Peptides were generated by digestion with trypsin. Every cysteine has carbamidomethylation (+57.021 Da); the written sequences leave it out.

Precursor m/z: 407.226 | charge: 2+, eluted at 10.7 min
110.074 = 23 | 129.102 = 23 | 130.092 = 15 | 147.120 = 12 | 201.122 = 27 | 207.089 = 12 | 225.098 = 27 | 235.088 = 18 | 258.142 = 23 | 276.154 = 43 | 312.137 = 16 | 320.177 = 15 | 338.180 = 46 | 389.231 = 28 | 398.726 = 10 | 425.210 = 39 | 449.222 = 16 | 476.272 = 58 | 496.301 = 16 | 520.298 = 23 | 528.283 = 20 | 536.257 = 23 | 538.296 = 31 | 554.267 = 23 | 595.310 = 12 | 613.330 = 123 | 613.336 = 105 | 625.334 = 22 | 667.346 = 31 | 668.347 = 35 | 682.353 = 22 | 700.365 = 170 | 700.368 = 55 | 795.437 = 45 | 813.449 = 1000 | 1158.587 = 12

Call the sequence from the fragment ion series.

The precursor at m/z 407.226, charge 2+, has a neutral mass of 812.437 Da.

We read the y series from the C-terminus, starting from water plus a proton (19.018):
y2 276.154: +257.136 = perhaps A + W, or E + K, or R + T (order unknown)
y3 389.231: +113.077 = L/I
y4 476.272: +87.041 = S
y5 613.330: +137.058 = H
y6 700.365: +87.035 = S
Mass difference, last y ion to MH+: 113.08 = L/I

Take a proton (1.007) as the start and read the b series from the N-terminus:
b2 201.122: +200.115 = perhaps L/I + S, or T + V (order unknown)
b3 338.180: +137.058 = H
b4 425.210: +87.030 = S
b5 538.296: +113.086 = L/I
b6 667.346: +129.050 = E
Beyond the last b ion, up to the whole peptide (MH+, less water): 128.09 = K

For the matched peptide, LSHSIEK, the calculated mass is 812.439 Da. The mass differences alone cannot distinguish L from I.

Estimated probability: 0.99
Identified fragments:
ion	m/z
y1-H2O	129.102
b2	201.122
y2-H2O	258.142
y2	276.154
b3-H2O	320.177
b3	338.180
y3	389.231
b4	425.210
y4	476.272
b5-H2O	520.298
b5	538.296
y5-H2O	595.310
y5	613.330
b6	667.346
y6-H2O	682.353
y6	700.365
precursor	813.449